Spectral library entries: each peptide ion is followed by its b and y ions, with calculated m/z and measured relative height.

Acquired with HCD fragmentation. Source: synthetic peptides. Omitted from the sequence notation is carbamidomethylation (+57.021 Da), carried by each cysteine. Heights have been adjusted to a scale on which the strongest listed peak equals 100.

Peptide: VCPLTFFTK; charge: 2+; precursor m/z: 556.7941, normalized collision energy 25
147.113 1 y1
248.160 1 y2
260.106 56 b2
357.159 1 b3
378.718 1 y6++
395.229 1 y3
427.245 21 y7++
470.243 1 b4
507.260 15 y8++
542.297 1 y4
571.291 1 b5
643.345 4 y5
718.359 1 b6
756.429 2 y6
853.482 100 y7
865.428 1 b7
966.475 1 b8
1013.512 1 y8

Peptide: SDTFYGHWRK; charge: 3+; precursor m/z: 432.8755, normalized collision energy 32
147.113 25 y1
203.066 65 b2
303.214 15 y2
304.114 6 b3
313.680 38 y4++
342.190 44 y5++
423.722 100 y6++
489.293 55 y3
497.256 52 y7++
547.780 43 y8++
605.294 17 y9++
626.352 29 y4
683.374 98 y5
846.437 83 y6
993.505 8 y7

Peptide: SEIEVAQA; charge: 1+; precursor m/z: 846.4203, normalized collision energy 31
217.082 69 b2
218.114 24 y2
289.151 12 y3
330.166 65 b3
388.219 5 y4
459.209 100 b4
558.277 30 b5
629.314 15 b6

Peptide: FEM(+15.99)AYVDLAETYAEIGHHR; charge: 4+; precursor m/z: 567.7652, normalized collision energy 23
175.119 3 y1
225.122 1 y3++
277.118 2 b2
312.178 3 y2
328.167 1 y8+++
361.849 3 y9+++
374.696 1 y6++
404.863 2 y10+++
410.215 9 y7++
424.154 3 b3
428.542 7 y11+++
449.237 2 y3
466.237 8 y12+++
491.746 22 y8++
495.191 9 b4
504.579 2 y13+++
506.258 7 y4
537.602 4 y14+++
542.270 60 y9++
606.791 97 y10++
619.342 4 y5
642.310 100 y11++
658.254 29 b5
698.852 22 y12++
748.385 4 y6
756.365 35 y13++
819.422 4 y7
872.349 39 b7
985.434 8 b8
1056.471 2 b9

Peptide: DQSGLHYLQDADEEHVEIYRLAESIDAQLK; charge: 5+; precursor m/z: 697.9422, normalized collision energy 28
147.113 44 y1
244.093 100 b2
260.197 29 y2
331.125 9 b3
459.293 34 y4
550.302 11 y14+++
574.320 21 y5
629.011 17 y16+++
638.289 8 b6
672.025 9 y17+++
703.886 16 y12++
715.039 23 y18+++
753.381 27 y19+++
760.428 26 y13++
777.061 47 y20+++
801.353 15 b7
815.403 79 y21+++
824.949 67 y14++
858.089 15 y22+++
874.483 67 y15++
895.784 22 y23+++
903.478 14 y8
914.437 18 b8
943.013 18 y16++
950.138 20 y24+++
974.515 9 y9
995.824 15 y25+++
1007.534 16 y17++
1222.601 12 y21++

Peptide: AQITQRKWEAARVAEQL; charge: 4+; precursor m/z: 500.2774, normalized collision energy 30
132.102 50 y1
200.103 69 b2
260.160 1 y2
313.187 7 b3
414.235 3 b4
429.246 2 y8++
480.600 8 b12+++
506.788 8 b8++
513.623 7 b13+++
537.302 43 b14+++
542.293 6 b5
559.309 1 y5
562.641 3 y14+++
571.309 27 b9++
580.316 100 b15+++
600.336 3 y15+++
606.828 3 b10++
623.003 54 b16+++
650.854 2 y11++
698.394 3 b6
786.447 6 y7
805.450 3 b14++
857.484 4 y8
869.971 23 b15++

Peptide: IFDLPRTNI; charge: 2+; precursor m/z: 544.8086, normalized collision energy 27
132.102 1 y1
246.145 1 y2
261.160 19 b2
347.193 1 y3
357.219 1 y6++
376.187 37 b3
479.261 1 b8++
488.267 2 y8++
489.271 2 b4
503.294 2 y4
600.346 64 y5
713.430 26 y6
742.425 1 b6
828.457 100 y7
843.472 1 b7
957.515 3 b8
975.526 33 y8

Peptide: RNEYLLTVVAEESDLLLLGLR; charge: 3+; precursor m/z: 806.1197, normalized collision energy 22
175.119 26 y1
288.203 16 y2
345.224 100 y3
445.740 7 b7++
458.309 52 y4
495.274 19 b8++
544.809 36 b9++
571.393 53 y5
580.327 24 b10++
644.848 9 b11++
684.477 26 y6
714.409 9 y13++
789.425 11 b6
810.399 19 b14++
866.941 42 b15++
912.588 22 y8
923.483 17 b16++
980.025 20 b17++
989.541 41 b8
999.620 38 y9
1088.610 22 b9
1128.662 21 y10
1257.705 23 y11
1328.742 21 y12

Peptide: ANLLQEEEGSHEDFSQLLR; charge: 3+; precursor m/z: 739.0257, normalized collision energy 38
175.119 19 y1
186.087 100 b2
288.203 7 y2
299.171 33 b3
401.287 7 y3
412.255 2 b4
529.346 5 y4
572.791 17 y9++
616.378 12 y5
644.818 7 y11++
709.339 4 y12++
763.446 29 y6
773.860 3 y13++
838.382 6 y14++
878.473 28 y7
902.411 2 y15++
958.953 3 y16++
1007.516 30 y8
1144.575 14 y9
1231.607 6 y10
1288.628 13 y11
1417.671 5 y12
1546.713 3 y13
1675.756 2 y14

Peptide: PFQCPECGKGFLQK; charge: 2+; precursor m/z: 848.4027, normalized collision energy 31
147.113 7 y1
245.128 35 b2
275.171 12 y2
373.187 57 b3
388.255 12 y3
533.218 33 b4
535.324 3 y4
581.244 2 b10++
582.298 8 y10++
592.345 19 y5
630.270 2 b5
654.779 2 b11++
662.313 15 y11++
711.321 2 b12++
726.342 16 y12++
759.313 7 b6
775.350 5 b13++
777.462 11 y7
799.876 20 y13++
919.344 4 b7
937.492 14 y8
976.365 1 b8
1066.535 7 y9
1104.460 6 b9
1161.482 3 b10
1163.588 100 y10
1308.550 5 b11
1323.618 40 y11
1421.634 8 b12
1451.677 7 y12
1598.745 3 y13

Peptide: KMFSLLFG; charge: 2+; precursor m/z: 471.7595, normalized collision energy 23
223.108 57 y2
260.143 1 b2
304.167 1 b5++
336.192 3 y3
360.709 1 b6++
407.211 2 b3
494.243 1 b4
607.327 23 b5
720.411 100 b6
867.480 7 b7